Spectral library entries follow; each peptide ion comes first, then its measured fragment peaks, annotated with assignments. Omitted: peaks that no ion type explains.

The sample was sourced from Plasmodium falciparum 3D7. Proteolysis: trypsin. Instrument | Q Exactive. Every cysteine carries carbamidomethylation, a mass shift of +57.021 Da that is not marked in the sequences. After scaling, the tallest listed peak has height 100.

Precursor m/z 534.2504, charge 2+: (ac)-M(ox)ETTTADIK
[
'129.103','15' <y1-H2O>
'130.086','8' <y1-NH3>
'147.113','17' <y1>
'162.058','13' <a1>
'185.093','8' <internal TT-H2O>
'190.053','100' <b1>
'203.103','7' <internal TT>
'242.185','3' <y2-H2O>
'255.098','10' <b2-CH4SO>
'260.197','44' <y2>
'288.120','8' <internal TAD>
'319.095','3' <b2>
'356.145','5' <b3-CH4SO>
'375.225','13' <y3>
'389.166','12' <internal TTAD>
'446.261','9' <y4>
'502.253','12' <prec-CH4SO²⁺>
'503.185','3' <b4-H2O>
'547.308','16' <y5>
'648.353','29' <y6>
'744.300','4' <b7-CH4SO>
'749.404','28' <y7>
'860.433','13' <y8-H2O>
'878.446','89' <y8>
]
P(correct): 99%

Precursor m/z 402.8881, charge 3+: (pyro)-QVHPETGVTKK
[
'129.103','100' <y1-H2O>
'130.087','20' <y1-NH3>
'147.113','35' <y1>
'183.113','22' <a2>
'188.632','5' <y3²⁺>
'199.108','10' <internal PE-CO>
'201.124','3' <internal VT>
'209.092','3' <internal PE-H2O>
'212.140','11' <internal TK-H2O>
'227.103','18' <internal PE>
'230.150','46' <internal TK>
'235.119','9' <internal HP>
'238.164','3' <y4²⁺>
'257.197','6' <y2-H2O>
'258.147','4' <internal TGV>
'266.678','5' <y5²⁺>
'275.208','11' <y2>
'308.196','3' <y6-H2O²⁺>
'320.177','19' <a3>
'348.167','94' <b3>
'376.255','86' <y3>
'385.172','9' <internal PETG>
'396.883','11' <prec-H2O³⁺>
'421.244','4' <y8-H2O²⁺>
'430.251','22' <y8²⁺>
'445.225','6' <b4>
'475.323','20' <y4>
'532.346','40' <y5>
'574.264','42' <b5>
'633.395','12' <y6>
'657.298','34' <b6-H2O>
'714.315','28' <b7-H2O>
'732.332','48' <b7>
'762.428','6' <y7>
'1206.650','47' <prec>
]
P(correct): 99%

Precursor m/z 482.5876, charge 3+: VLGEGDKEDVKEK
[
'129.102','24' <y1-H2O>
'130.087','5' <y1-NH3>
'147.113','8' <y1>
'159.076','2' <internal GE-CO>
'185.165','36' <a2>
'187.072','4' <internal GE>
'213.160','9' <b2>
'258.144','9' <y2-H2O>
'276.155','7' <y2>
'357.213','1' <internal VKE>
'404.250','2' <y3>
'503.320','8' <y4>
'524.267','7' <y9²⁺>
'553.256','2' <b6-H2O>
'579.785','2' <y10-H2O²⁺>
'588.790','4' <y10²⁺>
'729.380','2' <y6-H2O>
'747.384','2' <y6>
'875.485','7' <y7>
'1047.532','2' <y9>
'1215.579','10' <y11-H2O>
'1233.596','100' <y11>
'1328.670','5' <y12-H2O>
'1346.674','39' <y12>
]
P(correct): 99%

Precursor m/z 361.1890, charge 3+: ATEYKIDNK
[
'129.103','100' <y1-H2O>
'130.086','11' <y1-NH3>
'136.076','26' <Imm-Y>
'145.097','29' <a2>
'147.113','16' <y1>
'155.081','5' <b2-H2O>
'173.092','17' <b2>
'203.103','32' <internal TE-CO>
'213.088','9' <internal TE-H2O>
'231.098','26' <internal TE>
'243.146','3' <y2-H2O>
'244.129','24' <y2-NH3>
'261.156','91' <y2>
'292.166','24' <internal YK>
'309.186','5' <y5²⁺>
'357.214','11' <internal KID>
'359.156','3' <y3-NH3>
'376.184','27' <y3>
'405.251','3' <internal YKI>
'471.259','3' <y4-H2O>
'472.246','7' <y4-NH3>
'489.267','47' <y4>
'520.278','15' <internal YKID>
'599.348','3' <y5-H2O>
'600.338','6' <y5-NH3>
'617.365','22' <y5>
'763.389','8' <y6-NH3>
'780.423','57' <y6>
'891.459','47' <y7-H2O>
'1010.514','22' <y8>
]
P(correct): 99%

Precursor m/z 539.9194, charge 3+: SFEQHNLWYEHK
[
'129.102','15' <y1-H2O>
'130.087','5' <y1-NH3>
'136.076','7' <Imm-Y>
'147.113','11' <y1>
'159.092','8' <Imm-W>
'207.113','100' <y3²⁺>
'235.108','9' <b2>
'266.161','11' <y2-H2O>
'284.171','10' <y2>
'475.173','6' <b4-NH3>
'576.276','25' <y4>
'619.287','9' <y9-NH3²⁺>
'762.350','8' <y5>
'875.438','7' <y6>
]
P(correct): 99%

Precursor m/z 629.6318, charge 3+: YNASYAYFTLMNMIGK
[
'120.078','72' <Imm-F>
'129.102','11' <y1-H2O>
'136.076','100' <Imm-Y>
'147.113','5' <y1>
'204.134','12' <y2>
'207.112','5' <internal YA-CO>
'215.140','7' <internal TL>
'235.108','6' <internal YA>
'246.090','16' <internal MN>
'249.124','8' <internal FT>
'261.085','8' <b2-NH3>
'278.115','12' <b2>
'304.130','11' <internal ASY-H2O>
'317.217','13' <y3>
'322.140','7' <internal ASY>
'359.174','11' <internal LMN>
'377.130','15' <internal MNM>
'562.305','33' <y5>
'670.280','10' <b6>
'693.337','36' <y6>
'806.429','13' <y7>
'907.479','22' <y8>
]
P(correct): 99%